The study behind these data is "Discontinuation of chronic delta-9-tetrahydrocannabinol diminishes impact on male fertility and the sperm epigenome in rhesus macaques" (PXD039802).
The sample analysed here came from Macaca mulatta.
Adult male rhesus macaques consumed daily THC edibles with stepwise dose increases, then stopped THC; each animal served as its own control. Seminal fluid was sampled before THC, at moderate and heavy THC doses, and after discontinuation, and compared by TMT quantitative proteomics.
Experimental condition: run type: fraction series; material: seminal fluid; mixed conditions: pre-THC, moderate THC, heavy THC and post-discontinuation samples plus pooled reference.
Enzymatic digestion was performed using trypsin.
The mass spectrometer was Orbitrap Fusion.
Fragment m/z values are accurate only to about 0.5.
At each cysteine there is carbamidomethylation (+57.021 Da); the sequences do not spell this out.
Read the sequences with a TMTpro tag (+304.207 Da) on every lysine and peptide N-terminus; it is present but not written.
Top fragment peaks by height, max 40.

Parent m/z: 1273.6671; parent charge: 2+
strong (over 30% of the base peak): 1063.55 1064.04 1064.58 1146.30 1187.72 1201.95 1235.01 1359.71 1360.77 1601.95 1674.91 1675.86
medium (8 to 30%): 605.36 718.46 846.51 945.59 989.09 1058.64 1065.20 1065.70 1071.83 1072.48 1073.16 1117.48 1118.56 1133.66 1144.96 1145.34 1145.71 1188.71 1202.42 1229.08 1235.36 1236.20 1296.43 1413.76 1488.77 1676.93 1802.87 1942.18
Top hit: NADLQVLEPEPELVYEDLR (high, 90%)
Modifications: only the fixed ones
Precursor mass error: -1.6 ppm
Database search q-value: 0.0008
Measured neutral mass: 2545.320 Da
Stretches of unproven order: A2-D3, P9-E10, P11-R19
Assignments: 605.36 is b3, 718.46 is b4, 846.51 is b5, 945.59 is b6, 1058.64 is b7, 1064.58 is y18^2, 1133.66 is y9, 1187.72 is b8, 1188.71 is b8+i, 1359.71 is y11, 1360.77 is y11+i, 1413.76 is b10, 1488.77 is y12, 1601.95 is y13, 1942.18 is y16